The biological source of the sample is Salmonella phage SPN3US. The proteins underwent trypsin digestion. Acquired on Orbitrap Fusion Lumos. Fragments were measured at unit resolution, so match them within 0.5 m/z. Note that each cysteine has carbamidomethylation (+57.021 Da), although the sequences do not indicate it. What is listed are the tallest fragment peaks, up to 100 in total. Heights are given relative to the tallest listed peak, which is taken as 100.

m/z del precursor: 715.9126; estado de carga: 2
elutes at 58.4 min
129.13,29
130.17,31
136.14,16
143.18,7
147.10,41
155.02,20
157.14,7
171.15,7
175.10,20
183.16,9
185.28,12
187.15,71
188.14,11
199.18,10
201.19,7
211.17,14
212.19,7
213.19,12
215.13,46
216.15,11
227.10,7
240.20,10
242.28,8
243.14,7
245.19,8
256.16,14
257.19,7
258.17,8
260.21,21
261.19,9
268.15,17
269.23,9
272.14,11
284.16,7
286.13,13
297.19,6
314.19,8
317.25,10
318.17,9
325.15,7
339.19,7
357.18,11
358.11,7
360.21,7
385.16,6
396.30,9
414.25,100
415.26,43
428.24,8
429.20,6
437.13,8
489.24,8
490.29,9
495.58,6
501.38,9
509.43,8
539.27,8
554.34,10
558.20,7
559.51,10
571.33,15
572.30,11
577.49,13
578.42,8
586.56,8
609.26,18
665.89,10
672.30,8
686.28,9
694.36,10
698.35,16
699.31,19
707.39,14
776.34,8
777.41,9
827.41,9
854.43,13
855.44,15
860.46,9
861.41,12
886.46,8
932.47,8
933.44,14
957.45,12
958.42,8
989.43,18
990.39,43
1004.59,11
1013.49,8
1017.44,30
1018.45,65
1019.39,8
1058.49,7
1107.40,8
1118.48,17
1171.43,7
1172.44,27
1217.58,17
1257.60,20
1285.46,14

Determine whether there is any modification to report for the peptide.
No modification to report.

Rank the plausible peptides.
TLVTRPWYPGLK - confident

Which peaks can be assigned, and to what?
147.10 y1, 260.21 y2, 317.25 y3, 414.25 y4, 860.46 y7, 559.51 y9++, 215.13 b2, 314.19 b3, 571.33 b5, 854.43 b7, 1017.44 b8, 129.13 y1-H2O, 242.28 y2-H2O, 396.30 y4-H2O, 297.19 b3-NH3, 554.34 b5-NH3, 187.15 a2, 286.13 a3, 136.14 immonium Y

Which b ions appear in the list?
b2, b3, b5, b7 and b8.